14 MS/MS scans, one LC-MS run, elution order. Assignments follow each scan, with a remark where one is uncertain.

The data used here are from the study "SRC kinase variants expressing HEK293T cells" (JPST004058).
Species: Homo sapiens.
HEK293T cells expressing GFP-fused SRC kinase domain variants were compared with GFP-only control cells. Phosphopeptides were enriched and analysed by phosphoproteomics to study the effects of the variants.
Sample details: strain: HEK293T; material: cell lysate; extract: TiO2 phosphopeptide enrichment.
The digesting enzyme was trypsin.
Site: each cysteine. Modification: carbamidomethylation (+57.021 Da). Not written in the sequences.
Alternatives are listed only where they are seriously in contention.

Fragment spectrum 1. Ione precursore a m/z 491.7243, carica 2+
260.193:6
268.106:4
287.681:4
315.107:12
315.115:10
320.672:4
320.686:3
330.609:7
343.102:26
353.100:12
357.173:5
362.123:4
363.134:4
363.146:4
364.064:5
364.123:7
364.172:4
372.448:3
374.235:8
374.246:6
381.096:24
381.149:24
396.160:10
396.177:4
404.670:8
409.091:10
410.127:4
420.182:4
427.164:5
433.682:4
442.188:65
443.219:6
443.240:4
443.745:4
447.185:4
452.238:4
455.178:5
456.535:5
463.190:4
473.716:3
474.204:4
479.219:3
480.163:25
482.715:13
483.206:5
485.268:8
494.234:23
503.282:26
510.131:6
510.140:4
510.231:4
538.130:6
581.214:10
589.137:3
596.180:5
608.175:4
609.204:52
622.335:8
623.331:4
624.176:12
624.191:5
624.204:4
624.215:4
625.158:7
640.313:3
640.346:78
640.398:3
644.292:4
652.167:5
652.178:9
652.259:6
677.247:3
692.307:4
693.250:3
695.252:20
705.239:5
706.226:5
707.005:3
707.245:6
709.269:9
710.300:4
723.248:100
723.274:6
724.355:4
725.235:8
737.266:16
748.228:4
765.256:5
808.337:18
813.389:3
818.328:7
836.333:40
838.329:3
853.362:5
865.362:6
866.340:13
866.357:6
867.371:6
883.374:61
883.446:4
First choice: VY(ph)HENIK
Confidence: firm
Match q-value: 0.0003; Organism: Homo sapiens
Annotation: 260.19 = y_2+ | 315.11 = a_2+ | 320.67 = y_5++ | 343.10 = b_2+ | 353.10 = internal Y(ph)H-CO | 357.17 = internal ENI | 362.12 = b_5++ | 374.24 = y_3+ | 381.10 = internal Y(ph)H | 381.15 = internal HEN | 433.68 = y_6-NH3++ | 442.19 = y_6++ | 480.16 = b_3+ | 482.72 = precursor-H2O++ | 483.21 = precursor-NH3++ | 485.27 = y_4-H2O+ | 494.23 = internal HENI | 503.28 = y_4+ | 510.14 = internal Y(ph)HE | 581.21 = a_4+ | 609.20 = b_4+ | 622.34 = y_5-H2O+ | 624.18 = internal Y(ph)HEN | 640.35 = y_5+ | 695.25 = a_5+ | 705.24 = b_5-H2O+ | 706.23 = b_5-NH3+ | 723.25 = b_5+ | 808.34 = a_6+ | 818.33 = b_6-H2O+ | 836.33 = b_6+ | 865.36 = y_6-H2O+ | 866.34 = y_6-NH3+ | 883.37 = y_6+

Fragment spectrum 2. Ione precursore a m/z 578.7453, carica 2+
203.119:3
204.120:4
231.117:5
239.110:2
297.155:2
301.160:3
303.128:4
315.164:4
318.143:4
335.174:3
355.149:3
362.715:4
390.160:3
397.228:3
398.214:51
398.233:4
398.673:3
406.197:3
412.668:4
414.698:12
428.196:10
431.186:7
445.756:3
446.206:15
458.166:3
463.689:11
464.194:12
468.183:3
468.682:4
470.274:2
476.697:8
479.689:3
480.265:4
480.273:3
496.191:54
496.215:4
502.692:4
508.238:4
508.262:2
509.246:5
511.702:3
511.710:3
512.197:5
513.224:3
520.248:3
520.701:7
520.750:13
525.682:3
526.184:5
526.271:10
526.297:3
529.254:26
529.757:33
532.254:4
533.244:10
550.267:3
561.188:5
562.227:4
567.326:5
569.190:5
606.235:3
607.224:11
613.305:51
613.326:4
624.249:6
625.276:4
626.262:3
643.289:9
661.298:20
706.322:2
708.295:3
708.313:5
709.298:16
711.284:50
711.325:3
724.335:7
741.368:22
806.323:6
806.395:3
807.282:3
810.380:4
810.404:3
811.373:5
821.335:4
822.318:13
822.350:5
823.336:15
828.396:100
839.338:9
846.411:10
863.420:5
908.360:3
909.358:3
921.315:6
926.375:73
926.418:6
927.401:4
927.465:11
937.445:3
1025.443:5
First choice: MVSQSQPGS(ph)R
Confidence: firm
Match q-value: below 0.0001; Organism: Homo sapiens
Annotation: 203.12 = a_2+ | 231.12 = b_2+ | 297.16 = internal VSQ-H2O | 301.16 = y_3-H3PO4+ | 303.13 = internal SQS | 315.16 = internal VSQ | 318.14 = b_3+ | 398.21 = y_4-H3PO4+ | 414.70 = y_8-H3PO4++ | 428.20 = b_4-H2O+ | 431.19 = internal SQSQ | 446.21 = b_4+ | 463.69 = y_8++ | 464.19 = y_8++ iso1 | 496.19 = y_4+ | 513.22 = y_9++ | 526.27 = y_5-H3PO4+ | 529.76 = precursor-H3PO4++ | 533.24 = b_5+ | 606.24 = y_5-H2O+ | 607.22 = y_5-NH3+ | 613.31 = y_6-H3PO4+ | 624.25 = y_5+ | 643.29 = b_6-H2O+ | 661.30 = b_6+ | 711.28 = y_6+ | 741.37 = y_7-H3PO4+ | 821.34 = y_7-H2O+ | 822.32 = y_7-NH3+ | 828.40 = y_8-H3PO4+ | 839.34 = y_7+ | 908.36 = y_8-H2O+ | 909.36 = y_8-NH3+ | 926.38 = y_8+ | 927.47 = y_9-H3PO4+ | 1025.44 = y_9+

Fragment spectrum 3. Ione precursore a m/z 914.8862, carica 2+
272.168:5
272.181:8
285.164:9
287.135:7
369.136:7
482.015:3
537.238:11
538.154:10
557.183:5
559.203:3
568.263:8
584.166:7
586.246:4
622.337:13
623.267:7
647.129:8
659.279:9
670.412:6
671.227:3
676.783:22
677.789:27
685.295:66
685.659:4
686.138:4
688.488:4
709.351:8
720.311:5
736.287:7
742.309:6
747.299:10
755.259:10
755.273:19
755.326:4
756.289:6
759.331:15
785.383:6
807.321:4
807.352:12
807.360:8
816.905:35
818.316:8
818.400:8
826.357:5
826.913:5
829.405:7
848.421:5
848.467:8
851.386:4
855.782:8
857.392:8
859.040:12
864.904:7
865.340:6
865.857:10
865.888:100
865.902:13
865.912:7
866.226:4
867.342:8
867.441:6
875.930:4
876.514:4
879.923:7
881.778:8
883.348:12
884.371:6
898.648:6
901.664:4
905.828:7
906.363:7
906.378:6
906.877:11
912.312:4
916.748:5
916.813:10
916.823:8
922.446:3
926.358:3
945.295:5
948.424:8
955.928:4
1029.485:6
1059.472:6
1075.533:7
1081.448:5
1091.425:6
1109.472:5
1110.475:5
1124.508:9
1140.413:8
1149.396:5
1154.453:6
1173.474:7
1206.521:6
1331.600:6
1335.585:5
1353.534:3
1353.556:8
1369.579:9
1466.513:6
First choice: S(ph)KSDGEAKPEPSPS(ph)PR
Confidence: tentative
Next best: SKS(ph)DGEAKPEPSPS(ph)PR - speculative; S(ph)KSDGEAKPEPS(ph)PSPR - speculative; SKS(ph)DGEAKPEPS(ph)PSPR - speculative
Organism: Homo sapiens
Annotation, taking the likeliest candidate: 272.17 = y_2+ | 538.15 = b_5-NH3+ | 586.25 = b_6-H3PO4+ | 622.34 = y_6-H3PO4+ | 623.27 = y_5+ | 720.31 = y_6+ | 755.26 = b_7+ | 785.38 = b_8-H3PO4+ | 848.42 = y_8-H3PO4+ | 865.34 = b_8-H2O+ | 865.89 = precursor-H3PO4++ | 883.35 = b_8+ | 906.36 = precursor-NH3++ | 1091.43 = b_10-H2O+ | 1109.47 = b_10+ | 1110.48 = b_10+ iso1 | 1206.52 = b_11+ | 1331.60 = y_12+

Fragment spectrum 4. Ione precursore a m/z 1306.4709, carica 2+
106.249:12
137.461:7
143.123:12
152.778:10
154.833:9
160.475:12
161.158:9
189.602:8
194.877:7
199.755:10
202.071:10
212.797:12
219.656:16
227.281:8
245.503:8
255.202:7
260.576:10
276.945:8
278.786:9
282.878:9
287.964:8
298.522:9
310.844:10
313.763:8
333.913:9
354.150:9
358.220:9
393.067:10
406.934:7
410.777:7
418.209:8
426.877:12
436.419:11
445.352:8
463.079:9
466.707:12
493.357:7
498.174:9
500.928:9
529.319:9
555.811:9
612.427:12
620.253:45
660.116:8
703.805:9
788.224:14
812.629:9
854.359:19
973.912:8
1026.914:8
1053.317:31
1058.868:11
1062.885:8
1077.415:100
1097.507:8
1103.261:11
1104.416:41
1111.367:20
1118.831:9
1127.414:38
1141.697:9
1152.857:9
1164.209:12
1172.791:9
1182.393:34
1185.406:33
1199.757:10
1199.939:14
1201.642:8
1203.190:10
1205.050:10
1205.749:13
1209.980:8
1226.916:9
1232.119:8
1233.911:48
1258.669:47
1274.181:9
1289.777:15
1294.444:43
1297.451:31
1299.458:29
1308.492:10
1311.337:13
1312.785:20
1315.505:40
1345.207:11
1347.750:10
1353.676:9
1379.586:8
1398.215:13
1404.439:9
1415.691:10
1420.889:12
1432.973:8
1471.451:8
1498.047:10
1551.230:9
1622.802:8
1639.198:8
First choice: GGGAGGNS(ph)DSDNLDSTDCNSESSSGGK
Confidence: speculative
Next best: GGGAGGNSDS(ph)DNLDSTDCNSESSSGGK - speculative
Annotation, taking the likeliest candidate: 1127.41 = y_11+ | 1182.39 = b_13+ | 1185.41 = y_23++ | 1297.45 = precursor-H2O++

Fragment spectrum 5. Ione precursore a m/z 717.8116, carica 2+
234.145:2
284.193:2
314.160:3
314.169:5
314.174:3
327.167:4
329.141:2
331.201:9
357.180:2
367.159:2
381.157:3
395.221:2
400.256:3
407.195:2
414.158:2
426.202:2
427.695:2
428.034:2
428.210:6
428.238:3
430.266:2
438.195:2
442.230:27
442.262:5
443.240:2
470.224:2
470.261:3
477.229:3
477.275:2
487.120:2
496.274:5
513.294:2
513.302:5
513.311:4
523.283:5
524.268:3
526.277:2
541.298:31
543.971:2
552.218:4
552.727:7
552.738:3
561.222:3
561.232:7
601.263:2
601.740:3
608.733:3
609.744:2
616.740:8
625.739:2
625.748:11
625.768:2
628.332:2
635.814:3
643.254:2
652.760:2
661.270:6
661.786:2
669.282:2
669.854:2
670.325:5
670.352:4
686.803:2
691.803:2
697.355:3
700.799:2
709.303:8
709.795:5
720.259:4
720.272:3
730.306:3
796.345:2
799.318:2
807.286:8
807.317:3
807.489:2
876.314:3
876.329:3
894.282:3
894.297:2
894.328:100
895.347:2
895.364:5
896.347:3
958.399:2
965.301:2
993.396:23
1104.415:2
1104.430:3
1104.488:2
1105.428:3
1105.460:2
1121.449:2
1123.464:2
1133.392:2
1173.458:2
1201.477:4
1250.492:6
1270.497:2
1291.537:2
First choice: LAEQVSSY(ph)NESK
Confidence: firm
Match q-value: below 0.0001; Organism: Homo sapiens
Annotation: 234.15 = y_2+ | 314.17 = b_3+ | 357.18 = internal EQV | 442.23 = b_4+ | 477.23 = y_4+ | 487.12 = internal Y(ph)NE | 513.30 = a_5+ | 523.28 = b_5-H2O+ | 524.27 = b_5-NH3+ | 541.30 = b_5+ | 552.22 = y_9-H2O++ | 552.73 = y_9-NH3++ | 561.23 = y_9++ | 616.74 = y_10-H2O++ | 625.75 = y_10++ | 628.33 = b_6+ | 652.76 = y_11-NH3++ | 661.27 = y_11++ | 697.36 = b_7-H2O+ | 709.30 = precursor-NH3++ | 720.26 = y_5+ | 807.29 = y_6+ | 876.31 = y_7-H2O+ | 894.33 = y_7+ | 958.40 = b_8+ | 993.40 = y_8+ | 1104.43 = y_9-NH3+ | 1105.43 = y_9-NH3+ iso1 | 1121.45 = y_9+ | 1201.48 = b_10+ | 1250.49 = y_10+ | 1270.50 = b_11-H2O+

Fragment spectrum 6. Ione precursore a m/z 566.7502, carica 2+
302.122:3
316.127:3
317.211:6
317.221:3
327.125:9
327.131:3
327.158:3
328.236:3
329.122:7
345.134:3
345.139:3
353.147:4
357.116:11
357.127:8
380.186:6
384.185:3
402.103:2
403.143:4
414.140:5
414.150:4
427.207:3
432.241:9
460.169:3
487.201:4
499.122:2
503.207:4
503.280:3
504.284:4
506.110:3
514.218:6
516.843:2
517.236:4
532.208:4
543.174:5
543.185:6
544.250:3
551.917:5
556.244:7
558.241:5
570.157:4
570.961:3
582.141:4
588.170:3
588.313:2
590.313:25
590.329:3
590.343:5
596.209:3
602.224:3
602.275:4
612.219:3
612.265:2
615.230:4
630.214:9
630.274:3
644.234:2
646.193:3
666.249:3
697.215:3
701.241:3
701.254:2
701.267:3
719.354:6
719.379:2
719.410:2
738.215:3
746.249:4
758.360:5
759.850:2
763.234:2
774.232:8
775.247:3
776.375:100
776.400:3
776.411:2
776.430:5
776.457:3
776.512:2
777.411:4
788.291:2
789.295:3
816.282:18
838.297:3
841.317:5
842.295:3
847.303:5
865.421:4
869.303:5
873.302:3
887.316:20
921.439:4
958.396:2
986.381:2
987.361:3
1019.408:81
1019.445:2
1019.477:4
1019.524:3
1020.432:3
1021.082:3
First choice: IY(ph)GESADAVK
Confidence: firm
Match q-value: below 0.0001; Organism: Homo sapiens
Annotation: 317.22 = y_3+ | 329.12 = a_2+ | 345.14 = internal GESA | 357.12 = b_2+ | 403.14 = internal ESAD | 414.14 = b_3+ | 432.24 = y_4+ | 503.28 = y_5+ | 543.19 = b_4+ | 558.24 = precursor-NH3++ | 590.31 = y_6+ | 630.21 = b_5+ | 701.25 = b_6+ | 719.35 = y_7+ | 758.36 = y_8-H2O+ | 776.38 = y_8+ | 816.28 = b_7+ | 869.30 = b_8-H2O+ | 887.32 = b_8+ | 986.38 = b_9+ | 1019.41 = y_9+

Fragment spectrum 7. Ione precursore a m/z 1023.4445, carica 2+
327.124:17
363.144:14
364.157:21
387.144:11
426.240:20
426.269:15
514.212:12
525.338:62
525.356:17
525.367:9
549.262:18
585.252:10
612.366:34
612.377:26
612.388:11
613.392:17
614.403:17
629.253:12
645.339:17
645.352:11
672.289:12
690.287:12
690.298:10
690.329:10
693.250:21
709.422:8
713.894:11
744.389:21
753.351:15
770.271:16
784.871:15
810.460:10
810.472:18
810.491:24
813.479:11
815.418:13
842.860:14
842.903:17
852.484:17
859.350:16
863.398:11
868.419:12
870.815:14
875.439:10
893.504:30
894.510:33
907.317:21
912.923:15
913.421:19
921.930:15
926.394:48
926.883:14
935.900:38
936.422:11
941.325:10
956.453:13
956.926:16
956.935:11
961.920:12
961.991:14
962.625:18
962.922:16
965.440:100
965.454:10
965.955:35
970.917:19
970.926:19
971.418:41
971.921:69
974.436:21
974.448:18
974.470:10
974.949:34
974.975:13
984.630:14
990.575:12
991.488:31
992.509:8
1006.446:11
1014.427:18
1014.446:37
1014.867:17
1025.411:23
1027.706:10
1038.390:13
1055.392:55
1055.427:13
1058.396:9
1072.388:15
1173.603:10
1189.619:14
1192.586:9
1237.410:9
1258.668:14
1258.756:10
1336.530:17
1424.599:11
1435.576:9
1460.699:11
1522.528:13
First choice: KPVTVSPTT(ph)PTS(ph)PTEGEAS
Confidence: good
Next best: KPVTVSPTT(ph)PT(ph)SPTEGEAS - speculative
Organism: Homo sapiens
Annotation, taking the likeliest candidate: 426.27 = b_4+ | 514.21 = internal PTEGE | 525.34 = b_5+ | 585.25 = internal PTEGEA | 612.38 = b_6+ | 672.29 = y_7-H2O+ | 690.30 = y_7+ | 693.25 = internal PTS(ph)PTE | 709.42 = b_7+ | 810.47 = b_8+ | 893.50 = b_9-H3PO4+ | 894.51 = b_9-H3PO4+ iso1 | 921.93 = b_18-H3PO4++ | 926.39 = b_17-H2O++ | 926.88 = b_17-NH3++ | 961.92 = b_18-H2O++ | 970.92 = b_18++ | 971.42 = b_18++ iso1 | 971.92 = b_18++ iso2 | 974.45 = precursor-H3PO4++ | 974.47 = b_9-NH3+ | 974.95 = precursor-H3PO4++ iso1 | 990.58 = b_10-H3PO4+ | 991.49 = b_9+ | 1014.43 = precursor-H2O++ | 1055.39 = y_10+ | 1336.53 = y_13-H3PO4+

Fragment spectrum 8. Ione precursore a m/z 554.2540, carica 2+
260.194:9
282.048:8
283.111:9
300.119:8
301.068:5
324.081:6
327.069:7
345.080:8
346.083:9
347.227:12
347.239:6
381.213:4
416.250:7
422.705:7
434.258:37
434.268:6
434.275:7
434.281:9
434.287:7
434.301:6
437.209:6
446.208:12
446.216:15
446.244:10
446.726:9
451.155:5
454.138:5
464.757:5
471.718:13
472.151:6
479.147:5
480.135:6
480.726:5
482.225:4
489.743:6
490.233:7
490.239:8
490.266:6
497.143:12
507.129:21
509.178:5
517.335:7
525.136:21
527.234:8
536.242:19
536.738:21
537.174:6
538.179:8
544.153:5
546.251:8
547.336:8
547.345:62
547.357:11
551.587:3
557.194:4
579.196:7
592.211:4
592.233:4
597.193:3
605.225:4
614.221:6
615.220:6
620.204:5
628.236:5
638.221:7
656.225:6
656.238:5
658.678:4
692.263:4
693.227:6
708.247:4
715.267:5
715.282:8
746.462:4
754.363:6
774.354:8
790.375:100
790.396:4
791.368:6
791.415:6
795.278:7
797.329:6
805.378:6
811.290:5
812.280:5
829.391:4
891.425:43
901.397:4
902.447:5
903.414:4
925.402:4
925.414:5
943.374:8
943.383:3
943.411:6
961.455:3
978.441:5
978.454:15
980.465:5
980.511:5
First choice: ESTY(ph)LSSLK
Confidence: firm
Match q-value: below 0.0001; Organism: Homo sapiens
Annotation: 260.19 = y_2+ | 300.12 = b_3-H2O+ | 347.23 = y_3+ | 416.25 = y_4-H2O+ | 434.26 = y_4+ | 437.21 = y_7-H2O++ | 446.22 = y_7++ | 480.73 = y_8-H2O++ | 547.35 = y_5+ | 656.24 = b_5-H2O+ | 790.38 = y_6+ | 891.43 = y_7+ | 943.38 = b_8-H2O+ | 978.45 = y_8+

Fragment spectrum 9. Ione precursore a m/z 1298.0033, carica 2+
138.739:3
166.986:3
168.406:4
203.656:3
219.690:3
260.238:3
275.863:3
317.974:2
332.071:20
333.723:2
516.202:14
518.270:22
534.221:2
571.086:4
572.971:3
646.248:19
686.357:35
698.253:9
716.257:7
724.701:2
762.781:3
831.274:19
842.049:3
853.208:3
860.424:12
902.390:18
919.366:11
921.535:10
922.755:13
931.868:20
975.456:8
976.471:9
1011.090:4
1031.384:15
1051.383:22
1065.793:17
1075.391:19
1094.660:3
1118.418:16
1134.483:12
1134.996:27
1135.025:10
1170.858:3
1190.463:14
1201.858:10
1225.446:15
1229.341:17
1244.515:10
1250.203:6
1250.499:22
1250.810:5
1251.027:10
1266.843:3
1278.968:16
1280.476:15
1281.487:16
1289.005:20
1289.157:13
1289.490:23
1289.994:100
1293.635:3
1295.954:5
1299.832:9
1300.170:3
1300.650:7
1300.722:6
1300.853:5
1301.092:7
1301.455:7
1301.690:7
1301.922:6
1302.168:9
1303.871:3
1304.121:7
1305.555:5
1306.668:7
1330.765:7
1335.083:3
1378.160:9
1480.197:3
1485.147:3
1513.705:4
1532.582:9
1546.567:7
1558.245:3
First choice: QCLEDSDAGAS(ph)NEYDSSPAAWNK
Confidence: fair
Next best: QCLEDSDAGASNEY(ph)DSSPAAWNK - speculative
Organism: Homo sapiens
Annotation, taking the likeliest candidate: 518.27 = y_4+ | 646.25 = b_5+ | 686.36 = y_6+ | 716.26 = b_6-NH3+ | 831.27 = b_7-NH3+ | 860.42 = y_8+ | 931.87 = y_17++ | 975.46 = y_9+ | 1225.45 = y_22-NH3++ | 1289.01 = precursor-H2O++ | 1289.49 = precursor-NH3++

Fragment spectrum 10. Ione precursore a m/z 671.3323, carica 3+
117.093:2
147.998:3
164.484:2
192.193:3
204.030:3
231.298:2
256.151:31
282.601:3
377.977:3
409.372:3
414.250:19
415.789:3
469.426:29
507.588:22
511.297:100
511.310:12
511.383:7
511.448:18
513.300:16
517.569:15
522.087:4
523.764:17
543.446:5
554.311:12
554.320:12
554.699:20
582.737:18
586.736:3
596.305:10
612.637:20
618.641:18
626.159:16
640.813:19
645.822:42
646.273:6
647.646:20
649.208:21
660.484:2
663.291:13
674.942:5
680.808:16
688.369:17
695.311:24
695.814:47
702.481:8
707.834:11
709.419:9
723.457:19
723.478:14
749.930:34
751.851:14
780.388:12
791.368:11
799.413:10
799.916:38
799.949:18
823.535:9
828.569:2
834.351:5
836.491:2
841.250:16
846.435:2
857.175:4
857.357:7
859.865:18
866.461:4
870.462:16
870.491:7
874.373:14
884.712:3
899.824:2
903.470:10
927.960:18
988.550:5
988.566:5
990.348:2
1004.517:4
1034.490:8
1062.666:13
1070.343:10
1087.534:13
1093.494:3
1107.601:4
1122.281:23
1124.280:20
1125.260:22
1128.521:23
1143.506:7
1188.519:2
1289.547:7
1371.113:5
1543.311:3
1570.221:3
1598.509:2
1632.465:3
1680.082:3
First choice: ASQEPS(ph)PKPGTEVIPAAPR
Confidence: good
Organism: Homo sapiens
Annotation: 256.15 = y_5++ | 414.25 = y_4+ | 511.30 = y_5+ | 554.31 = y_11++ | 618.64 = y_17+++ | 645.82 = b_13-H3PO4++ | 723.46 = y_7+ | 749.93 = y_15-H3PO4++ | 791.37 = b_15-NH3++ | 870.46 = b_18-H3PO4++ | 1107.60 = y_11+ | 1289.55 = b_12+

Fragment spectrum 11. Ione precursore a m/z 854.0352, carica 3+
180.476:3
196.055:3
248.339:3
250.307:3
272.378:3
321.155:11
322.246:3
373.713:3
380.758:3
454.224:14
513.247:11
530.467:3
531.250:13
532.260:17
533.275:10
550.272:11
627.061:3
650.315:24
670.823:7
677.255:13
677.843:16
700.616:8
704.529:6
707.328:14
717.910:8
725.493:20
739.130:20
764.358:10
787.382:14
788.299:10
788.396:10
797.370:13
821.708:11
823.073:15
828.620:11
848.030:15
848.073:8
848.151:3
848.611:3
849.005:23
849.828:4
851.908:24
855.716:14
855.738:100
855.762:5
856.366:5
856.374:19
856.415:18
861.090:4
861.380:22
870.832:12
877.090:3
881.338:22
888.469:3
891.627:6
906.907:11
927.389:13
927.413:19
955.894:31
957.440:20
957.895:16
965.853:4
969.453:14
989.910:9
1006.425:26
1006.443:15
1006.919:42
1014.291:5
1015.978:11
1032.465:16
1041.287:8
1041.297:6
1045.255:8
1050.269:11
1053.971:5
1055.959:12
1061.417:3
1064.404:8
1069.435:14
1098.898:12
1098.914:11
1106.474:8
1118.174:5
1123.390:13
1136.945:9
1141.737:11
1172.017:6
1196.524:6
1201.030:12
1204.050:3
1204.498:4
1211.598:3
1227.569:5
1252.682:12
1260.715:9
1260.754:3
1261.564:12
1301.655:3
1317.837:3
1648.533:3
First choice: GSGFTVTGGTEELPEEEGGGGS(ph)GGRR
Confidence: tentative
Annotation: 531.25 = b_6-H2O+ | 650.32 = b_7+ | 707.33 = b_8+ | 764.36 = b_9+ | 848.03 = precursor-H2O+++ | 906.91 = y_19-H3PO4++ | 927.39 = y_18++ | 955.89 = y_19++ | 957.44 = y_20-H3PO4++ | 1006.43 = y_20++ | 1006.92 = y_20++ iso1 | 1055.96 = y_21++ | 1106.47 = y_22++

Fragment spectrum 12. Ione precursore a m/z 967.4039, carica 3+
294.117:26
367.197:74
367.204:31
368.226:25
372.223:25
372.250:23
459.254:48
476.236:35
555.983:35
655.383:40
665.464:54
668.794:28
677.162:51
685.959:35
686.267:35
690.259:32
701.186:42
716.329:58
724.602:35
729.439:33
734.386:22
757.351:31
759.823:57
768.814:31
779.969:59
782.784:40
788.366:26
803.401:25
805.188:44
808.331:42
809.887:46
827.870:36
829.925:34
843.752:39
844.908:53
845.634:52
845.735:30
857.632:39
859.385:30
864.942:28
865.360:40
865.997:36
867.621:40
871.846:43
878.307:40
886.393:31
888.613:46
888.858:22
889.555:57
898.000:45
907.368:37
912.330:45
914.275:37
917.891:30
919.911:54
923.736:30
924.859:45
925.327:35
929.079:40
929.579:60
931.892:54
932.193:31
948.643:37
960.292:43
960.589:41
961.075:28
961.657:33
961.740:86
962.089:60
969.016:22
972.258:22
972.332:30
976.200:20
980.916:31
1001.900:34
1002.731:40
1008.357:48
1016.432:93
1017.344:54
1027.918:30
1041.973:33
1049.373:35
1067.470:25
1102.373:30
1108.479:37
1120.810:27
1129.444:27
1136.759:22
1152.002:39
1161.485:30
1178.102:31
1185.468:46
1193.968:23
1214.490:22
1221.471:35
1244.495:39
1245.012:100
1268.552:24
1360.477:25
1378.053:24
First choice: SHSESASPS(ph)ALSSSPNNLS(ph)PTGWSQPK
Confidence: speculative
Next best: S(ph)HSESASPSALSSSPNNLS(ph)PTGWSQPK - speculative; SHSESASPSALS(ph)SSPNNLS(ph)PTGWSQPK - speculative
Annotation, taking the likeliest candidate: 294.12 = b_3-H2O+ | 372.22 = y_3+ | 459.25 = y_4+ | 686.27 = b_7+ | 803.40 = y_7+ | 961.74 = precursor-NH3+++ | 1221.47 = b_12+

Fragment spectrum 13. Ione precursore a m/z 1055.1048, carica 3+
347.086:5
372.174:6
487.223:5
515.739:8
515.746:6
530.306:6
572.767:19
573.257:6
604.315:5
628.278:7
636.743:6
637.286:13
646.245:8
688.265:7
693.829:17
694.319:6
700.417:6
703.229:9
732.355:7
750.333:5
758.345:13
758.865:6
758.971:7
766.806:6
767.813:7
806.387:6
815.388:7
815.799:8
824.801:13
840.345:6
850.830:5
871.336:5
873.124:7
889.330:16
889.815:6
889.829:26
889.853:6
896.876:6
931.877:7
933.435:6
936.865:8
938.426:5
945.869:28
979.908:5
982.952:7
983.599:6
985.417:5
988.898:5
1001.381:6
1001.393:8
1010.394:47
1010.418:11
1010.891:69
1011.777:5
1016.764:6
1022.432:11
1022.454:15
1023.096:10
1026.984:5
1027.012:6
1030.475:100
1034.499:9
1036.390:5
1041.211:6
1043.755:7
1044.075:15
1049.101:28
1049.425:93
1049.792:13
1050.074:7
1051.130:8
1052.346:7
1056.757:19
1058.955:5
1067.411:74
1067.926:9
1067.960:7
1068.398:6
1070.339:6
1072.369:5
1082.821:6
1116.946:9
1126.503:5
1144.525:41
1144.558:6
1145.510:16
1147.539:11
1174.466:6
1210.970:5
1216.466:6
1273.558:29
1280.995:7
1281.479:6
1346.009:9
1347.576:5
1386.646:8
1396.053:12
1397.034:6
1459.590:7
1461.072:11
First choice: DNDDDQSDKGTY(ph)TIELENPNSEEVEAR
Confidence: tentative
Next best: DNDDDQS(ph)DKGTYTIELENPNSEEVEAR - speculative
Annotation, taking the likeliest candidate: 372.17 = internal ELE | 515.75 = y_9++ | 572.77 = y_10++ | 628.28 = y_11-H2O++ | 637.29 = y_11++ | 693.83 = y_12++ | 703.23 = b_6+ | 732.36 = y_6+ | 758.35 = y_13++ | 806.39 = y_14-NH3++ | 815.80 = b_14-H2O++ | 824.80 = b_14++ | 889.33 = b_15++ | 889.83 = b_15++ iso1 | 933.44 = y_8+ | 936.87 = b_16-H2O++ | 945.87 = b_16++ | 1001.38 = b_17-H2O++ | 1010.39 = b_17++ | 1010.89 = b_17++ iso1 | 1016.76 = y_26+++ | 1022.43 = precursor-H3PO4+++ | 1030.48 = y_9+ | 1049.10 = precursor-H2O+++ | 1049.43 = precursor-NH3+++ | 1067.41 = b_18++ | 1072.37 = b_10-H2O+ | 1126.50 = y_10-H2O+ | 1144.53 = y_10+ | 1216.47 = b_21++ | 1273.56 = y_11+ | 1281.00 = b_22++ | 1386.65 = y_12+ | 1459.59 = b_25++

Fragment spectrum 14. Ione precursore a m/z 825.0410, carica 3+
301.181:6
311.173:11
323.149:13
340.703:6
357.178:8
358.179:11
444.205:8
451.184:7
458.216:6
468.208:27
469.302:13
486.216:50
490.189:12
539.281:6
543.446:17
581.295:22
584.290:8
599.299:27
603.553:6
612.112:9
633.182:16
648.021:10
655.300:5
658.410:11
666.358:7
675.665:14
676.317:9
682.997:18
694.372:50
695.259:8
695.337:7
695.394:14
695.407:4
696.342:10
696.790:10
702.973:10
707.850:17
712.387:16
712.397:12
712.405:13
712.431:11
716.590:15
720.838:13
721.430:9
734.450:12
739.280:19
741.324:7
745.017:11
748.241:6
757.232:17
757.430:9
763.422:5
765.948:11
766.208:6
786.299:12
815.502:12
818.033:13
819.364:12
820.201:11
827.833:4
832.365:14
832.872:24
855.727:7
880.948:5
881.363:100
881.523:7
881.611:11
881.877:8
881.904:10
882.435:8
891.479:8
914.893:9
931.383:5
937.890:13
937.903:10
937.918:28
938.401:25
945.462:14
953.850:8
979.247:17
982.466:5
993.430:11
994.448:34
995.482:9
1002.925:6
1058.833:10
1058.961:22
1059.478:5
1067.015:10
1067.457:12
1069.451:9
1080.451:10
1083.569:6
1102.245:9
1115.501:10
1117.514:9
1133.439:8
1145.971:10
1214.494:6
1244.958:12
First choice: ENIEIIPSEGSSHWAEGS(ph)PPEK
Confidence: good
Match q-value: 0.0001; Organism: Homo sapiens
Annotation: 357.18 = b_3+ | 468.21 = b_4-H2O+ | 469.30 = internal IEII | 486.22 = b_4+ | 539.28 = y_5-H3PO4+ | 581.30 = b_5-H2O+ | 599.30 = b_5+ | 694.37 = b_6-H2O+ | 712.39 = b_6+ | 819.36 = precursor-NH3+++ | 832.37 = y_16-H3PO4++ | 832.87 = y_16-H3PO4++ iso1 | 881.36 = y_16++ | 881.90 = b_16-NH3++ | 937.90 = y_17++ | 945.46 = y_18-H3PO4++ | 982.47 = y_9-H3PO4+ | 993.43 = b_18-H2O++ | 994.45 = y_18++ | 1058.96 = y_19++ | 1080.45 = y_9+ | 1115.50 = y_20++